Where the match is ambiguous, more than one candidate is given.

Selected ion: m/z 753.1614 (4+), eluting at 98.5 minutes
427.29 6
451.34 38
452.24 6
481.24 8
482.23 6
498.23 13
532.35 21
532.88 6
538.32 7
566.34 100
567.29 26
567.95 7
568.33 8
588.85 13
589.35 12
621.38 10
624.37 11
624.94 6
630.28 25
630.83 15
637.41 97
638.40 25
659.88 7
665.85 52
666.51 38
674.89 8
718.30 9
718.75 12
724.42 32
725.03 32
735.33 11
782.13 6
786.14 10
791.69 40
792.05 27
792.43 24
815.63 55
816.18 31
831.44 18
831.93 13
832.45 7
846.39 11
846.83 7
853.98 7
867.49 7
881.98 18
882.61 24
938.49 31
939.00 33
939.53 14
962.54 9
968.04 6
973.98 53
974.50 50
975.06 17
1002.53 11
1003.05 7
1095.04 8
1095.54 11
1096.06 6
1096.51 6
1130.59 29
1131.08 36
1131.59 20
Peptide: [+304.2071]-VVSDEGALTTAVDEAIAGNAAIADK[+304.2071]
Probability correct: 0.99
Calculated mass: 3008.6163 Da
Explained intensity: 44%
Bond coverage: 13 of 24
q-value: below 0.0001
Organism: Streptomyces formicae
Order not fixed by the main ion series: V1-A7, T9-A11, V12-E14, N19-A20
Ion assignments: 451.34 is y1; 452.24 is y1 iso1; 532.35 is y8++; 566.34 is y2; 567.29 is y2 iso1; 567.95 is y9++; 624.37 is y10++; 637.41 is y3; 638.40 is y3 iso1; 659.88 is y11++; 724.42 is y12++ or b12++; 831.44 is y14++; 846.39 is b14++; 881.98 is b15++; 938.49 is b16++; 962.54 is b7; 968.04 is y17++; 973.98 is b17++; 1002.53 is b18++; 1095.54 is b20++; 1131.08 is b21++

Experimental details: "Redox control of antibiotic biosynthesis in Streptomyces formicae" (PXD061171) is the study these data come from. The sample material stems from Streptomyces formicae. Sample details: material: whole-cell biomass; medium: SFM agar; time: 5 days growth. Protease used: trypsin. The instrument was Orbitrap Eclipse, and the fragmentation method was CID. MS2 resolution: low (0.5 m/z tolerance).